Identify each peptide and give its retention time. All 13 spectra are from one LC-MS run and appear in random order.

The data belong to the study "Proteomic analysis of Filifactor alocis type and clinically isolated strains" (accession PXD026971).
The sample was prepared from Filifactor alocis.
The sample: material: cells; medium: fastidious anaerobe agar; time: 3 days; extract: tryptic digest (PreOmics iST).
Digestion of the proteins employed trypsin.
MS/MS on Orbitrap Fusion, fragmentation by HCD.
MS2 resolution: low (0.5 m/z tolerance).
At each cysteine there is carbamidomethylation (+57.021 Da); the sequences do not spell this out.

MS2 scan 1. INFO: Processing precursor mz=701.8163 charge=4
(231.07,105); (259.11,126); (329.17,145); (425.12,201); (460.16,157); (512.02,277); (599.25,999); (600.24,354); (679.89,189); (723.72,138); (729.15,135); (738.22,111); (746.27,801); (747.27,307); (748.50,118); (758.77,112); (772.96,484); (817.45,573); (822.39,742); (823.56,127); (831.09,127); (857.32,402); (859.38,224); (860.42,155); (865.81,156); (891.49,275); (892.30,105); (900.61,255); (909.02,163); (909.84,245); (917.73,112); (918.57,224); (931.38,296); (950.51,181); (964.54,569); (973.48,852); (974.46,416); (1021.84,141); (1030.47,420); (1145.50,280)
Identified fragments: [(425.12, "y3"), (460.16, "b9^2"), (599.25, "y5"), (600.24, "y5+i"), (746.27, "y6"), (747.27, "y6+i"), (772.96, "b14^2"), (822.39, "b15^2"), (857.32, "b16-H2O^2 or b16-NH3^2"), (859.38, "y7"), (860.42, "y7+i"), (865.81, "b16^2"), (909.84, "b17^2"), (964.54, "b18-H2O^2"), (973.48, "b18^2"), (1021.84, "y17^2 or b19-NH3^2"), (1145.50, "y19^2 or b11-H2O")]
Top candidate: DGIGDGFTREDHDEVSSQLFSSYSR
Posterior probability: 0.99
tR = 74.5 min

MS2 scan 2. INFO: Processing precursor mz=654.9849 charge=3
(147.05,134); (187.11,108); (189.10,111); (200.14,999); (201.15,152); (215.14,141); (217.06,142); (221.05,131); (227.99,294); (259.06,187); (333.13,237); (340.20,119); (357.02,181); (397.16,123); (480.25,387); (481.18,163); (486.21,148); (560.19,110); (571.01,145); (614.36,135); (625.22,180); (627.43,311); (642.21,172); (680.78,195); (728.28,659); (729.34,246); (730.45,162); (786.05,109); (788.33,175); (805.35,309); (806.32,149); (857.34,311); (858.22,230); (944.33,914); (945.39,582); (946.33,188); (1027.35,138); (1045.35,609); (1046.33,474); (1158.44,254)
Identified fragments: [(147.05, "y1"), (200.14, "a2"), (227.99, "b2"), (259.06, "y2-NH3"), (333.13, "y3"), (357.02, "b3"), (480.25, "y4"), (481.18, "y4+i"), (486.21, "b4"), (625.22, "b6-NH3"), (627.43, "y5"), (642.21, "b6"), (680.78, "y12-H2O^2"), (728.28, "y6"), (729.34, "y6+i"), (788.33, "b7-NH3"), (805.35, "b7"), (806.32, "b7+i"), (857.34, "y7"), (944.33, "y8"), (945.39, "y8+i"), (1027.35, "y9-H2O"), (1045.35, "y9"), (1046.33, "y9+i"), (1158.44, "y10")]
Top candidate: NLEEVGYLTSETFFGEK
Posterior probability: 0.99
tR = 93.4 min

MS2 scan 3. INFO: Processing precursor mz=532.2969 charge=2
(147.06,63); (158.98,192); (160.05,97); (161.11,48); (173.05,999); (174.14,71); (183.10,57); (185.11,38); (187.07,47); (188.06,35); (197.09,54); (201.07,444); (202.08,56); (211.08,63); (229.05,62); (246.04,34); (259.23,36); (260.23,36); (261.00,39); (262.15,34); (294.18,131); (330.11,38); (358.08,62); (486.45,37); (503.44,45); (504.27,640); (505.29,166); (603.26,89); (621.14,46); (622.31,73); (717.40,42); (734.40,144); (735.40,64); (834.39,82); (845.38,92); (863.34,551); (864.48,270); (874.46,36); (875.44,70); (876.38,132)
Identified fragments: [(147.06, "y1"), (173.05, "a2"), (183.10, "b2-H2O"), (201.07, "b2"), (294.18, "y2"), (330.11, "b3"), (504.27, "y4"), (505.29, "y4+i"), (603.26, "y5"), (717.40, "y6-NH3"), (734.40, "y6"), (735.40, "y6+i"), (845.38, "y7-H2O"), (863.34, "y7"), (864.48, "y7+i")]
Top candidate: TVEMVPIFK
Posterior probability: 0.99
tR = 72.6 min

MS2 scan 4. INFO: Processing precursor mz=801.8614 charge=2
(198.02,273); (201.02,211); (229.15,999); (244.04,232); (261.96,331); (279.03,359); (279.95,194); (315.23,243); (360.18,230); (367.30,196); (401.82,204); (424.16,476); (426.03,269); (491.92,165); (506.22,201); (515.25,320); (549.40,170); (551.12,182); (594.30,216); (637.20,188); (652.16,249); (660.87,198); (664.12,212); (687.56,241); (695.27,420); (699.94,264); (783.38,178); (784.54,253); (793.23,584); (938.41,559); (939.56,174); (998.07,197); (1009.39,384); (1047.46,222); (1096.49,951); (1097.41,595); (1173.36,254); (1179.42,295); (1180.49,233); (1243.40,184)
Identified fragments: [(201.02, "a2"), (229.15, "b2"), (360.18, "b3"), (367.30, "y3"), (424.16, "y4"), (594.30, "y6 or b5"), (637.20, "a6"), (695.27, "y7"), (793.23, "precursor-H2O^2"), (938.41, "y9"), (939.56, "y9+i"), (1009.39, "y10 or b9"), (1096.49, "y11"), (1097.41, "y11+i"), (1179.42, "b11"), (1180.49, "b11+i"), (1243.40, "y12")]
Top candidate: VEMM[Oxidation]SANETGIGGYK
Posterior probability: 0.98
tR = 48.9 min

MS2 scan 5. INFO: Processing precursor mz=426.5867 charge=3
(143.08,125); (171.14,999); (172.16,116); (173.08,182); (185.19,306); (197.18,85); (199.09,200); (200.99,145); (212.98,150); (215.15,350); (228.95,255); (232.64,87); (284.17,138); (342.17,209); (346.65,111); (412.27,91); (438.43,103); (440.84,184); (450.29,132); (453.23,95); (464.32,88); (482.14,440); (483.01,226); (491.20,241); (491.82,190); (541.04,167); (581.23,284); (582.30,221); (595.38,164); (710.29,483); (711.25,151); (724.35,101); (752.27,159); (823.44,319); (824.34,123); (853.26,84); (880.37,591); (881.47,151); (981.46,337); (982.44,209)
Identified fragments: [(185.19, "a2"), (212.98, "b2"), (284.17, "y2"), (342.17, "b3 or b6^2"), (412.27, "y7^2"), (438.43, "b8-H2O^2"), (464.32, "y4-H2O"), (482.14, "y4"), (595.38, "y5"), (724.35, "y6"), (823.44, "y7"), (824.34, "y7+i")]
Top candidate: LVEIVEIPTHK
Posterior probability: 0.99
tR = 58.4 min

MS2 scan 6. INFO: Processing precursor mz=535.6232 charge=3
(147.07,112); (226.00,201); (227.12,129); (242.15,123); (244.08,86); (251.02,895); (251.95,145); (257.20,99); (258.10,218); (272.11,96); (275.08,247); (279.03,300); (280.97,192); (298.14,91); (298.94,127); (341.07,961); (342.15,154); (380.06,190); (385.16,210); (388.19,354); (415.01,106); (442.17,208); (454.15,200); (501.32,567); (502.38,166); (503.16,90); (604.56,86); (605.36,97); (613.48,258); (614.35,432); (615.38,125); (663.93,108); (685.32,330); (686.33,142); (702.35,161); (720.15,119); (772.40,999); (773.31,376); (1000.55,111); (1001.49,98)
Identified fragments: [(147.07, "y1"), (251.02, "a2"), (258.10, "y2-NH3"), (275.08, "y2"), (279.03, "b2"), (380.06, "b3"), (388.19, "y3"), (501.32, "y4"), (502.38, "y4+i"), (613.48, "y11^2"), (614.35, "y5"), (615.38, "y5+i"), (663.93, "y12^2"), (685.32, "y6"), (686.33, "y6+i"), (720.15, "b6"), (772.40, "y7"), (773.31, "y7+i"), (1000.55, "y9")]
Top candidate: DYTPQDISAIILQK
Posterior probability: 0.99
tR = 92.8 min

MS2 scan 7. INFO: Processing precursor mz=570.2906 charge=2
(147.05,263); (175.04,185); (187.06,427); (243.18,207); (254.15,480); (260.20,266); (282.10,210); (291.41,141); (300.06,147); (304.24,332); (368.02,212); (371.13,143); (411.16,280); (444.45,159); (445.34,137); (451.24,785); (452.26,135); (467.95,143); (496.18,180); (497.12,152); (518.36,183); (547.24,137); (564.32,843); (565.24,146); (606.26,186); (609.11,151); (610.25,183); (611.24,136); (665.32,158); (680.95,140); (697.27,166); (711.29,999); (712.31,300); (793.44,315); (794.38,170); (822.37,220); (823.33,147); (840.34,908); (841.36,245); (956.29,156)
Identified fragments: [(175.04, "y1"), (187.06, "b2"), (282.10, "b3-H2O"), (300.06, "b3"), (304.24, "y2"), (411.16, "b4-H2O"), (451.24, "y3"), (452.26, "y3+i"), (547.24, "y4-NH3"), (564.32, "y4"), (565.24, "y4+i"), (711.29, "y5"), (712.31, "y5+i"), (822.37, "y6-H2O"), (823.33, "y6-H2O+i"), (840.34, "y6"), (841.36, "y6+i")]
Top candidate: EGIEFLFER
Posterior probability: 0.99
tR = 85.9 min

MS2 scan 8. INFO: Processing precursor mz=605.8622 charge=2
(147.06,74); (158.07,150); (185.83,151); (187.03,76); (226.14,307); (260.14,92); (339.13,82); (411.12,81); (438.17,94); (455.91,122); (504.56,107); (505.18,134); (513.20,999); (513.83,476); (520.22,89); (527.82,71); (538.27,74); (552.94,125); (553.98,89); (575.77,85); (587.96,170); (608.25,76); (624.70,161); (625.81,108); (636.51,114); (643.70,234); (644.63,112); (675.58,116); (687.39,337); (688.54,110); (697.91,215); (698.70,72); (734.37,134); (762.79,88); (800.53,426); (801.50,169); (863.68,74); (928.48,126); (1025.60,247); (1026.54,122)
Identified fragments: [(147.06, "y1"), (158.07, "a2"), (185.83, "b2"), (260.14, "y2"), (411.12, "b4"), (513.20, "y9^2"), (687.39, "y6"), (688.54, "y6+i"), (800.53, "y7"), (801.50, "y7+i"), (928.48, "y8"), (1025.60, "y9"), (1026.54, "y9+i")]
Top candidate: ANPQIVNTLLK
Posterior probability: 0.99
tR = 64.1 min

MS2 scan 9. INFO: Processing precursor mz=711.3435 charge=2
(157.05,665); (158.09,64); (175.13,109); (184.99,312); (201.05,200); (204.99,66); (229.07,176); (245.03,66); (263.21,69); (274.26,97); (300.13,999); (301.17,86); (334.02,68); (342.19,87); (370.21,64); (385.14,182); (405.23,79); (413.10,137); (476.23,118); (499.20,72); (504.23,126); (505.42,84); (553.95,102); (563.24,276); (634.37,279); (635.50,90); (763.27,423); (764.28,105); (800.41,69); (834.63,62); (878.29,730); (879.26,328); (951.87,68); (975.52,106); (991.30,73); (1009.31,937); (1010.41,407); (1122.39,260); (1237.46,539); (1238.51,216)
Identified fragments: [(157.05, "a2"), (175.13, "y1"), (184.99, "b2"), (274.26, "y2"), (300.13, "b3"), (385.14, "a4"), (405.23, "y3"), (413.10, "b4"), (476.23, "y4"), (563.24, "y5"), (634.37, "y6"), (635.50, "y6+i"), (763.27, "y7"), (764.28, "y7+i"), (878.29, "y8"), (879.26, "y8+i"), (991.30, "y9-H2O"), (1009.31, "y9"), (1010.41, "y9+i"), (1122.39, "y10"), (1237.46, "y11"), (1238.51, "y11+i")]
Top candidate: AIDLMDEASAMVR
Posterior probability: 0.99
tR = 84.5 min

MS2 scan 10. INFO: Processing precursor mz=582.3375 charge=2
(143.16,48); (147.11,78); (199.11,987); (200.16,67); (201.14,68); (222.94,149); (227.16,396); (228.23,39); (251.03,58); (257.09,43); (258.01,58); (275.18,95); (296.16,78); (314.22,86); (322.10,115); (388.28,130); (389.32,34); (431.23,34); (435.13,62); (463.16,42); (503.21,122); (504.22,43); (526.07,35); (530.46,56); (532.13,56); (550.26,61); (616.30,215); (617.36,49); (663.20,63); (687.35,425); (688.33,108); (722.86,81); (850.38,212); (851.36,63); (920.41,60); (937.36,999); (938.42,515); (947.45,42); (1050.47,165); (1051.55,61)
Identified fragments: [(147.11, "y1"), (199.11, "a2"), (227.16, "b2"), (257.09, "y2-H2O"), (258.01, "y2-NH3"), (275.18, "y2"), (296.16, "b3-H2O"), (314.22, "b3"), (388.28, "y3"), (389.32, "y3+i"), (503.21, "y4"), (504.22, "y4+i"), (616.30, "y5"), (617.36, "y5+i"), (687.35, "y6"), (688.33, "y6+i"), (850.38, "y7"), (851.36, "y7+i"), (920.41, "y8-NH3"), (937.36, "y8"), (938.42, "y8+i"), (1050.47, "y9"), (1051.55, "y9+i")]
Top candidate: LLSYALDLQK
Posterior probability: 0.99
tR = 69.3 min

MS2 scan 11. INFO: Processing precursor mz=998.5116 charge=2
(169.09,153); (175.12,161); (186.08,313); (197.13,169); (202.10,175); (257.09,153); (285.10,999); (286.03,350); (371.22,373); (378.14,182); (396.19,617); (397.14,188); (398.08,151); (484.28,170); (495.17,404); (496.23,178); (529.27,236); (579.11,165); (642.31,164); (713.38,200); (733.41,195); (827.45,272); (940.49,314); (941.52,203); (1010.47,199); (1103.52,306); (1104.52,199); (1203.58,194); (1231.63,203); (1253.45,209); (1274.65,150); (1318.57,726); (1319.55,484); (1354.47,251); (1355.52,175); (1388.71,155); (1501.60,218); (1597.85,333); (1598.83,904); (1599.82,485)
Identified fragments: [(175.12, "y1"), (202.10, "b2"), (529.27, "y5"), (579.11, "b5"), (642.31, "y6"), (713.38, "y7"), (827.45, "y8"), (940.49, "y9"), (1103.52, "y10"), (1104.52, "y10+i"), (1231.63, "y11"), (1318.57, "y12"), (1319.55, "y12+i"), (1354.47, "b12"), (1355.52, "b12+i")]
Top candidate: NSDFDVSQYLNALGAIIR
Posterior probability: 0.99
tR = 107.8 min

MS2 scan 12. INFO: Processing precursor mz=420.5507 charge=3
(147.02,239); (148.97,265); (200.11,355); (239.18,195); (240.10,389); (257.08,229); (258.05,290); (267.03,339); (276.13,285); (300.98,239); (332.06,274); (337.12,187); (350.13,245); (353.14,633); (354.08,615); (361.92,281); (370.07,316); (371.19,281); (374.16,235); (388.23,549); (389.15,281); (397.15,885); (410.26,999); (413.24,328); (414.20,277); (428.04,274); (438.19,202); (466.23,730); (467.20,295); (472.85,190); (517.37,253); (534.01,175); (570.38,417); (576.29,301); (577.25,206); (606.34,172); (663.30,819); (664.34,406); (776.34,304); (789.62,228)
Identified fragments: [(147.02, "y1"), (239.18, "b2-H2O"), (240.10, "b2-NH3"), (257.08, "b2"), (258.05, "y2-H2O"), (276.13, "y2"), (332.06, "y5^2"), (353.14, "b3-H2O"), (413.24, "y3"), (466.23, "b4-H2O"), (576.29, "y4"), (663.30, "y5"), (664.34, "y5+i"), (776.34, "y6")]
Top candidate: QQNLLSYHEK
Posterior probability: 0.99
tR = 33.7 min

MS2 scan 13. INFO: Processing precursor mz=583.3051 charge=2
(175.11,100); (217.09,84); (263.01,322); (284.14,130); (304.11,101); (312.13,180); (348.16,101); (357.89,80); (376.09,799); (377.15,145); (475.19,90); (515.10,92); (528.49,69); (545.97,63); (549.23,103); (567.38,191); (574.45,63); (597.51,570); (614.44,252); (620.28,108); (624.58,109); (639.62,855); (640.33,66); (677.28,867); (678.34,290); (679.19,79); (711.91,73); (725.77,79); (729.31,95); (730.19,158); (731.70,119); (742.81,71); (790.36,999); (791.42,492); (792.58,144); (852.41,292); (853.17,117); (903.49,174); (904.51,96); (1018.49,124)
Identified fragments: [(175.11, "y1"), (263.01, "b2"), (348.16, "a3"), (376.09, "b3"), (377.15, "b3+i"), (549.23, "y4"), (574.45, "precursor-H2O^2"), (620.28, "y5"), (677.28, "y6"), (678.34, "y6+i"), (790.36, "y7"), (791.42, "y7+i"), (903.49, "y8"), (904.51, "y8+i"), (1018.49, "y9")]
Top candidate: M[Oxidation]DIIGANFLR
Posterior probability: 0.99
tR = 75.5 min